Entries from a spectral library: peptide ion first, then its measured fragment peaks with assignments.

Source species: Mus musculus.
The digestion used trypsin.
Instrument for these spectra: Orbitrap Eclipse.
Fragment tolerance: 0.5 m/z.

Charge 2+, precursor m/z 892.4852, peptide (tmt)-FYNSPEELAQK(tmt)
227.12/5.9
229.17/4.3
230.16/100.0
231.04/4.8
248.16/5.0
278.12/2.6
282.10/2.1
313.32/2.6
314.08/2.5
330.14/3.4
331.16/3.3
349.25/26.1 a1
356.19/9.9
365.19/3.5
376.23/29.3 y1
377.22/39.4 b1
378.29/4.6 b1+i
393.23/2.1
443.11/3.1
469.23/4.5
486.26/2.3 y2-H2O
487.29/5.6 y2-NH3
504.30/15.8 y2
512.29/11.0 a2
539.27/2.9
540.32/25.5 b2
541.39/2.4 b2+i
556.15/2.3
557.24/3.3
575.38/19.1 y3
576.35/2.0 y3+i
609.26/3.3
626.37/9.0 a3
653.20/2.2
654.32/26.7 b3
655.34/3.1 b3+i
688.46/13.4 y4
713.35/12.8 a4
714.37/2.7
723.39/6.1 b4-H2O
741.46/23.3 b4
799.44/2.0 y5-H2O
817.49/7.2 y5
869.44/2.8
883.88/5.8
886.43/2.0
939.50/5.4 a6
946.51/2.6 y6
967.40/7.8 b6
968.16/1.9
1043.57/22.4 y7
1044.37/1.9
1068.51/5.7 a7
1079.50/2.2 b7-NH3
1096.55/20.6 b7
1097.37/2.5 b7+i
1130.61/7.3 y8
1181.55/2.6 a8
1209.54/9.8 b8
1210.58/2.6 b8+i
1227.69/2.1 y9-NH3
1244.71/5.5 y9
1280.64/7.4 b9
1297.75/1.9
Reliability: almost certain

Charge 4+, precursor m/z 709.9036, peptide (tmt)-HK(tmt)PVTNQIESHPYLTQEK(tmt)
229.06/5.9
230.14/67.3
231.13/6.6
233.16/61.7
240.08/6.2
248.13/15.0
261.10/34.1
262.99/9.5
313.23/8.1
314.19/10.9
348.87/12.2
362.69/18.6 b2^2
367.10/14.4 b1
371.24/10.4
374.06/11.7
376.25/41.3 y1
379.18/10.9
416.31/15.8
436.56/7.0
445.45/12.8
457.49/12.7
459.46/24.2
460.80/20.3 b4^2
502.16/15.5
505.23/18.6 y2
506.25/11.1
521.45/7.7
566.22/14.3
568.44/60.3 b6^2
569.40/16.6
576.97/12.1
577.91/16.4
610.32/17.4
618.62/38.9
632.51/100.0 b7^2
633.75/40.9
675.64/13.2
681.54/16.4
684.78/10.3
689.19/34.1 b8^2
724.44/17.1 b2
734.33/42.5 y4
735.29/15.2 y4+i
739.76/16.6
753.57/45.5 b9^2
782.15/9.1
788.18/25.9
797.10/17.8 b10^2
799.61/7.6
847.38/21.8 y5
848.46/6.1 y5+i
851.54/15.6 y12^2
856.09/10.1
887.60/5.9
1107.54/26.4 y7
1108.58/8.1 y7+i
1119.69/6.8
1135.56/10.2 b6
1191.73/6.5
1202.52/5.7
1219.51/7.0
1262.61/5.7
1285.97/8.4
1348.88/5.9
Reliability: almost certain

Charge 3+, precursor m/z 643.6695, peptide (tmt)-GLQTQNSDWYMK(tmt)
213.11/7.1
226.05/6.0
229.13/6.1
230.17/84.3
231.17/8.8
248.15/22.9
256.00/7.2
287.16/16.7 b1
300.07/7.4
302.22/7.2
306.22/22.0
313.02/7.5
314.70/12.4
315.34/11.1
322.16/7.9
359.18/9.1
372.30/13.9 a2
373.19/8.5
376.29/69.6 y1
377.17/17.7 y1+i
400.32/41.4 b2
401.33/9.9 b2+i
417.36/9.6
427.20/8.3 b6-H2O^2
428.07/11.4
472.25/11.3
473.27/9.9
500.38/18.3 a3
507.40/100.0 y2
508.48/25.6 y2+i
528.38/66.6 b3
529.41/21.4 b3+i
531.28/8.2
586.42/15.3
590.62/22.2
612.47/13.5
629.38/32.6 b4
630.37/17.4
670.37/71.4 y3
671.37/31.1 y3+i
689.15/7.1
729.29/9.6
730.34/6.8
737.33/6.2
750.35/12.8
757.37/28.4 b5
758.42/19.8
796.61/7.9
843.10/9.2
855.54/6.5
856.41/15.1 y4
857.32/8.5 y4+i
871.41/12.1 b6
886.96/29.6
887.80/13.6
888.52/26.6
971.43/11.5 y5
972.40/6.4 y5+i
1056.56/12.0 b8-NH3
1057.46/10.1 b8-NH3+i
1059.39/6.0
1073.56/53.5 b8
1074.60/33.8 b8+i
1075.58/8.3
Reliability: almost certain